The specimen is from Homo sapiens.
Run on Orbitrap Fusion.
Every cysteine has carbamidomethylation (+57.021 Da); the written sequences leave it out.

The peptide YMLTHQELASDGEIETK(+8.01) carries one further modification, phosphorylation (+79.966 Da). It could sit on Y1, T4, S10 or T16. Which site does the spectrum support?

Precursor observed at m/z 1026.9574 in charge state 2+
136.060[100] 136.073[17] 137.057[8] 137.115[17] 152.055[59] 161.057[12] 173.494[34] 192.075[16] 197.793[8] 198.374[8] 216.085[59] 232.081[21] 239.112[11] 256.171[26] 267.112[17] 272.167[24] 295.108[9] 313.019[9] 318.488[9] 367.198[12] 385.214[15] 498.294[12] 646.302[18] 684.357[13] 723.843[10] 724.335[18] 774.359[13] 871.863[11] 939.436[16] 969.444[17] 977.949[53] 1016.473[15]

The modification resides on S10; written in full, YMLTHQELAS(+79.97)DGEIETK(+8.01). The modification must be on S10, not on T4, to fit b5 at 646.302 and b8 at 1016.473. S10, not T16, is consistent with y2 at 256.171, y3 at 385.214 and y6 at 684.357. For b2 at 295.108, b5 at 646.302 and b8 at 1016.473, S10 gives a match and placement on Y1 gives none.

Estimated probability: 99%
Fragment ions: 136.07: a1, 137.12: y1-H2O, 256.17: y2, 267.11: a2, 295.11: b2, 367.20: y3-H2O, 385.21: y3, 498.29: y4, 646.30: b5, 684.36: y6, 723.84: y13-H3PO4²⁺, 774.36: b6, 939.44: y9-H3PO4, 977.95: parent-H3PO4²⁺, 1016.47: b8